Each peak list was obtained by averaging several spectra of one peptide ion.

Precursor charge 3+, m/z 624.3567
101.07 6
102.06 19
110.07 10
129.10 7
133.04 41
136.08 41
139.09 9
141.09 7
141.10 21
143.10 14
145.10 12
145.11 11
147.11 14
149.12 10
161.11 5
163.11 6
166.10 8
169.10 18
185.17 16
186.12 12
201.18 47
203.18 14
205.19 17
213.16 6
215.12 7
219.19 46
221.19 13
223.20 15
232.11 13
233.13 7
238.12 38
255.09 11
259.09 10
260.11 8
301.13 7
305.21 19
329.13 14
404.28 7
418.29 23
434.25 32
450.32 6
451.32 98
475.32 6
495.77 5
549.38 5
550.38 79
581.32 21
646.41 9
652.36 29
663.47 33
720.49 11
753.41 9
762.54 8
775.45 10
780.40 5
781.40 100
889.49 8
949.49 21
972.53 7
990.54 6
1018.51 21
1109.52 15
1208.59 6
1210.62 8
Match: [+304.2054]-EFAEPAC[+57.0215]VIVK[+304.2054]
P(correct): 99%
Alternatives: none close
Mods: an iTRAQ 8-plex tag on the N-terminus, carbamidomethylation on C7 and an iTRAQ 8-plex tag on K11 | Share of listed intensity explained: 47% | From protein: Bifunctional purine biosynthesis protein PurH (purH, P15639) | Residues: 277-287 | Organism: Escherichia coli
Ions assigned: 102.06 [imm. E], 133.04 [imm. C(cam)], 305.21 [tag ion], 329.13 [internal-PAC[+57.0215]], 434.25 [b1], 451.32 [y1], 550.38 [y2], 581.32 [b2], 652.36 [b3], 663.47 [y3], 753.41 [a4], 762.54 [y4], 781.40 [b4], 949.49 [b6], 1109.52 [b7], 1208.59 [b8]

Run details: Source organism: Escherichia coli. Acquired with HCD fragmentation.